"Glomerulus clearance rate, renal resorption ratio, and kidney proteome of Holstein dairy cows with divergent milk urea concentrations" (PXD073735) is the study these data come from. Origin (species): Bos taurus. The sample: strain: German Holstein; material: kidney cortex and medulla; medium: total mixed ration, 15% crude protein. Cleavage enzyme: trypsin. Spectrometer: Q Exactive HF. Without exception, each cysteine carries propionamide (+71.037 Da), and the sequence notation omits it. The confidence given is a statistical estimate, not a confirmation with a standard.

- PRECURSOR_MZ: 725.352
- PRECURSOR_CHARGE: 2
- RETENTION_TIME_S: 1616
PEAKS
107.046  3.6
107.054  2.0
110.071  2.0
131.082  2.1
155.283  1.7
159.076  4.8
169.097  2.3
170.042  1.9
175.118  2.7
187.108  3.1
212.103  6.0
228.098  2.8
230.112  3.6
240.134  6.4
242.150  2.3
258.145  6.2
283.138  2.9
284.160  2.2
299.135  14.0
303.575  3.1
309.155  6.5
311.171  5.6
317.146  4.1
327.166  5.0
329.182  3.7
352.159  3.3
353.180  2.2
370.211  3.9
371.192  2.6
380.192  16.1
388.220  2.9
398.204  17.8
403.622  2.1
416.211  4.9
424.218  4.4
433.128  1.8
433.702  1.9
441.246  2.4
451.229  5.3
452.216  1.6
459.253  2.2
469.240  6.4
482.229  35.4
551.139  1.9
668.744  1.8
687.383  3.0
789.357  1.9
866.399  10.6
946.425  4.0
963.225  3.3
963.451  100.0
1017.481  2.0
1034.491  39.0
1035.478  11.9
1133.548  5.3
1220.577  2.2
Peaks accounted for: 175.118 = y1+ +R, 866.399 = y7+, 433.702 = y7++, 963.451 = y8+ +P, 482.229 = y8++, 1034.491 = y9+ +A, 1133.548 = y10+ +V, 1220.577 = y11+ +S, 159.076 = b2+ +AS, 230.112 = b3+ +A, 317.146 = b4+ +S, 416.211 = b5+ +V, 946.425 = y8-NH3+, 212.103 = b3-H2O+, 299.135 = b4-H2O+, 398.204 = b5-H2O+, 469.240 = b6-H2O+, 131.082 = a2+, 388.220 = a5+, 169.097 = internal AP, 187.108 = internal SV, 240.134 = internal ASV-H2O, 258.145 = internal ASV, 329.182 = internal ASVA, 353.180 = internal APPS
Proposed peptide: ASASVAPPSSYQER
Match confidence: 0.99
Modified residues: none; Intensity explained: 72%; Bond coverage: 7 of 13; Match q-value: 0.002; Stretches of unproven order: A1-S2, P8-E13